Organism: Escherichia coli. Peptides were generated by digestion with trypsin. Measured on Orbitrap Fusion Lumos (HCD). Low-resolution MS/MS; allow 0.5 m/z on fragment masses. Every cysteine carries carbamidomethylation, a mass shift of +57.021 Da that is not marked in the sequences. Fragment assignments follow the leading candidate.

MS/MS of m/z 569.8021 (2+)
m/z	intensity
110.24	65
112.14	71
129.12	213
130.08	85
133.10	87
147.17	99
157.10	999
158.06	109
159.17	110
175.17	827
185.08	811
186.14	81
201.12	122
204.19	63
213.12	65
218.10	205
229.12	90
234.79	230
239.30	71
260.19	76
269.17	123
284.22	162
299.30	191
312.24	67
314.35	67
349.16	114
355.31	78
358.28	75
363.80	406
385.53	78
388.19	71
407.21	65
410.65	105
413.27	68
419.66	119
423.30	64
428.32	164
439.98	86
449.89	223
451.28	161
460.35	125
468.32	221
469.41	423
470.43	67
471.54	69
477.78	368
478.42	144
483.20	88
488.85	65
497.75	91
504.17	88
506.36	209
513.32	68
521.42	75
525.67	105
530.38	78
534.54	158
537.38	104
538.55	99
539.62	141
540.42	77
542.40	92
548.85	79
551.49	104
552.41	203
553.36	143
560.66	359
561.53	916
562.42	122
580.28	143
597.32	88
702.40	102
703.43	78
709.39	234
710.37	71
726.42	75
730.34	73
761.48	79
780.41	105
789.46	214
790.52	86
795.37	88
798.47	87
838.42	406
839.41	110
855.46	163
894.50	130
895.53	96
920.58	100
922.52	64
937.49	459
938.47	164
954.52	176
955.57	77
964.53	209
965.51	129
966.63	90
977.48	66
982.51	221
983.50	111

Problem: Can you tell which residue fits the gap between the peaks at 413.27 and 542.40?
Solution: Gap: 129.13 | Match: glutamate (E) | Residue mass: 129.04

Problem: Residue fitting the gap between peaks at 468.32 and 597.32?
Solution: The separation is 129.00, consistent with glutamate (E) at residue mass 129.04.

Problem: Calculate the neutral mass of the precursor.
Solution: Applying (m/z − 1.00728) × 2 yields 1137.590 Da.

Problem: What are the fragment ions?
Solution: 157.10 = a2 or y1-H2O | 175.17 = y1 | 185.08 = b2 | 937.49 = y7-NH3 | 363.80 = y5++ | 838.42 = y6-NH3 | 477.78 = y7++ | 560.66 = precursor-H2O++ | 709.39 = y5-NH3 | 468.32 = y3 | 964.53 = b8 | 299.30 = y4++ | 954.52 = y7 | 428.32 = y6++ | 938.47 = y7-NH3 isotope | 855.46 = y6 | 284.22 = b3 | 451.28 = y3-NH3 | 534.54 = y8++ | 965.51 = b8 isotope | 839.41 = y6-NH3 isotope | 542.40 = b5 | 597.32 = y4 | 955.57 = y7 isotope | 726.42 = y5 | 710.37 = y5-NH3 isotope | 413.27 = b4 | 110.24 = H immonium

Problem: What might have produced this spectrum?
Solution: AIVEEEHRR
P(correct): 0.99
Could also be: none close

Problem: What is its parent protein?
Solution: Mannonate dehydratase (uxuA, Q8XEG9), residues 329 to 337.

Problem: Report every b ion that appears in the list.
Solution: b2, b3, b4, b5 and b8.